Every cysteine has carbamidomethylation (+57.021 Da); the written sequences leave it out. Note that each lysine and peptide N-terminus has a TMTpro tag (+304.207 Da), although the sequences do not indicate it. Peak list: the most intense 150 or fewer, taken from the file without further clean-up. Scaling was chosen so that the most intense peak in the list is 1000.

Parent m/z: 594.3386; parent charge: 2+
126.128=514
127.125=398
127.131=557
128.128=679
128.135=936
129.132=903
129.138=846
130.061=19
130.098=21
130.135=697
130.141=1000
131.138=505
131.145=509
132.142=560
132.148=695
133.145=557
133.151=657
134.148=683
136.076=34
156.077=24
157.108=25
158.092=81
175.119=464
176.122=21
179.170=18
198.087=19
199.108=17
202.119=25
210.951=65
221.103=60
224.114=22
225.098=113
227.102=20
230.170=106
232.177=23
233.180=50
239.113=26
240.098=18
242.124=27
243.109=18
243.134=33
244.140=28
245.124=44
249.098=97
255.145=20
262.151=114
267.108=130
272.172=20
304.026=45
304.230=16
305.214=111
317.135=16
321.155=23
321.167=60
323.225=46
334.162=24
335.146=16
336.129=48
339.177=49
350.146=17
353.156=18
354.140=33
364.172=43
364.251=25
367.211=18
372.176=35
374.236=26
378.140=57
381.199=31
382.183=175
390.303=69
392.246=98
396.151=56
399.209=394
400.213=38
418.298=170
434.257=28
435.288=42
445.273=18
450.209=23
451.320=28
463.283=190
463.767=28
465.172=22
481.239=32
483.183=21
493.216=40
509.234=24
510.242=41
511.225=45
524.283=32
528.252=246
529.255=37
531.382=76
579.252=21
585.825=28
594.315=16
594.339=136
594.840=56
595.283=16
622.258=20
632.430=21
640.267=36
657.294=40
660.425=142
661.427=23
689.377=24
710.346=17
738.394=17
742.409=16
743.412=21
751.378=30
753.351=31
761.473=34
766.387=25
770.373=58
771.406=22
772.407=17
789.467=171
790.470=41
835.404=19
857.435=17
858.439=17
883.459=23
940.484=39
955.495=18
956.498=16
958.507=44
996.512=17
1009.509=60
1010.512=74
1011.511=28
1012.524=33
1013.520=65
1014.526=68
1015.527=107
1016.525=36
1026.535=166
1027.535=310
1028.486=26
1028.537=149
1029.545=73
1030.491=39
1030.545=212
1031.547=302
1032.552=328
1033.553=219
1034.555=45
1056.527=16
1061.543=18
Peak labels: 126.13: reporter ion, 127.13: reporter ion, 127.13: reporter ion, 128.13: reporter ion, 128.14: reporter ion, 129.13: reporter ion, 129.14: reporter ion, 130.14: reporter ion, 130.14: reporter ion, 131.14: reporter ion, 131.15: reporter ion, 132.14: reporter ion, 132.15: reporter ion, 133.15: reporter ion, 133.15: reporter ion, 134.15: reporter ion, 157.11: y1-H2O+, 158.09: y1-NH3+, 175.12: y1+, 176.12: y1+ 13C, 244.14: y2-H2O+, 245.12: y2-NH3+, 262.15: y2+, 305.21: cleaved tag, 336.13: int. EHS-H2O, 354.14: int. EHS, 372.18: int. LEE, 378.14: int. EEH-H2O, 381.20: y3-H2O+, 382.18: y3-NH3+, 390.30: a1+, 396.15: int. EEH, 399.21: y3+, 400.21: y3+ 13C, 418.30: b1+, 463.77: b5++, 483.18: int. EEHS, 509.23: int. LEEH, 510.24: y4-H2O+, 511.23: y4-NH3+, 528.25: y4+, 529.26: y4+ 13C, 531.38: b2+, 585.83: parent-NH3++, 594.34: parent++, 594.84: parent++ 13C, 632.43: a3+, 640.27: y5-NH3+, 657.29: y5+, 660.43: b3+, 661.43: b3+ 13C, 753.35: y6-NH3+, 761.47: a4+, 770.37: y6+, 789.47: b4+, 790.47: b4+ 13C
Suggested sequence: LLEEHSR
Est. probability: 0.99
Molecular formula: C45[13C]7H87N13[15N]2O16
Theoretical neutral mass: 1186.6631 Da
Share of listed intensity explained: 74%
Cleavages seen: 6 of 6
Precursor neutral mass: 1186.663 Da

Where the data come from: Organism(s): Rattus norvegicus. The sample: strain: Wistar (RjHan:WI), male; material: liver; fraction: 2. The enzyme used for digestion was trypsin. MS instrument: Q Exactive HF | fragmentation: HCD.